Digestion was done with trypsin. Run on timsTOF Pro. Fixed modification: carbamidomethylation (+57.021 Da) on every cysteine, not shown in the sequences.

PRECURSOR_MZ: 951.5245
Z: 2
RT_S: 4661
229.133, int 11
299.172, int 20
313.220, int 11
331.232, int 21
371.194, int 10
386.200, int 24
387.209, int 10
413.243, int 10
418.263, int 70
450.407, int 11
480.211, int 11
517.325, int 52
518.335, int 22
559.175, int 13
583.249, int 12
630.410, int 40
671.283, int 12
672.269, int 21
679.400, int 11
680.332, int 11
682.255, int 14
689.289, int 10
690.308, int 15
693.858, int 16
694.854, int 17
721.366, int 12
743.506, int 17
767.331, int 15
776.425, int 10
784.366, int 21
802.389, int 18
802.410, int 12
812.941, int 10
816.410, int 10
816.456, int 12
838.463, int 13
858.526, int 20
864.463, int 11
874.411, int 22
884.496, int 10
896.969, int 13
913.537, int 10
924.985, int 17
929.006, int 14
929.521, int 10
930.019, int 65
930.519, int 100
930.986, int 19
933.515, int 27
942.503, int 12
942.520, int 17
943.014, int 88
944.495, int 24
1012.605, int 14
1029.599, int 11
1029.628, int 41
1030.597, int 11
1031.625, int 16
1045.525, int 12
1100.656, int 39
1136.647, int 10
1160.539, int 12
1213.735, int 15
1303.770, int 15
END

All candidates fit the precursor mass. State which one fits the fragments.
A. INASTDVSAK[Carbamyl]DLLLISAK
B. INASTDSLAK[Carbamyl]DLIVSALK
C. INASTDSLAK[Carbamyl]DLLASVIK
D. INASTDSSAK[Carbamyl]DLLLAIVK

Which one? B, INASTDSLAK[Carbamyl]DLIVSALK. b and y ions matched to peaks: 3 for A, 12 for B, 10 for C and 4 for D.

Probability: 0.90
Interpreted peaks: 299.17: b3, 313.22: y3-H2O, 331.23: y3, 386.20: b4, 418.26: y4, 517.33: y5, 630.41: y6, 671.28: b7-H2O, 672.27: b7-NH3, 743.51: y7, 784.37: b8-H2O, 802.39: b8, 812.94: b16-H2O^2+, 858.53: y8, 942.52: precursor-H2O^2+, 943.01: precursor-NH3^2+, 1012.61: y9-NH3, 1029.63: y9, 1100.66: y10, 1213.74: y11